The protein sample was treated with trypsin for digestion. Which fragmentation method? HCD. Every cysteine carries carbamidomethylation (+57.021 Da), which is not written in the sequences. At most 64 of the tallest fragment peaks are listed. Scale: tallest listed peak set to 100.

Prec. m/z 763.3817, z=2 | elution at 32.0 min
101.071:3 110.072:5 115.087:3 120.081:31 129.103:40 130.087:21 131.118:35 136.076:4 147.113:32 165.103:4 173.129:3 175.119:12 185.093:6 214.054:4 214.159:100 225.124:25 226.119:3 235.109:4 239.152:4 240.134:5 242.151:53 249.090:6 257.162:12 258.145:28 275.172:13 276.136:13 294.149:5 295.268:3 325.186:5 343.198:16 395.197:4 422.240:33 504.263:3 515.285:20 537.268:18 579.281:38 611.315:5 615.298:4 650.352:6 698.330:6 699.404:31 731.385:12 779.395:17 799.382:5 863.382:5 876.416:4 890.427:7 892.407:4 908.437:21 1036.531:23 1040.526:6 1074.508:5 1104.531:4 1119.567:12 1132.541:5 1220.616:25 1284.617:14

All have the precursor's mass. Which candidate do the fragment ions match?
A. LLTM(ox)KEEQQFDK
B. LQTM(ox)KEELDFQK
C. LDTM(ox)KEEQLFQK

Selected: B, LQTM(ox)KEELDFQK. Matched b and y ions per candidate: 2 for A, 13 for B and 5 for C.

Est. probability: 99%
Assignments: 101.071 = immonium Q | 120.081 = immonium F | 129.103 = y1-H2O | 130.087 = y1-NH3 | 147.113 = y1 | 225.124 = b2-NH3 | 242.151 = b2 | 249.090 = TM(ox) internal | 257.162 = y2-H2O | 258.145 = y2-NH3 | 275.172 = y2 | 276.136 = FQ internal | 325.186 = b3-H2O | 343.198 = b3 | 422.240 = y3 | 537.268 = y4 | 650.352 = y5 | 698.330 = y11-NH3++ | 731.385 = prec-CH4SO++ | 779.395 = y6 | 876.416 = b7 | 890.427 = y7-H2O | 908.437 = y7 | 1036.531 = y8 | 1040.526 = b9-CH4SO | 1104.531 = b9 | 1119.567 = y9-CH4SO | 1220.616 = y10-CH4SO | 1284.617 = y10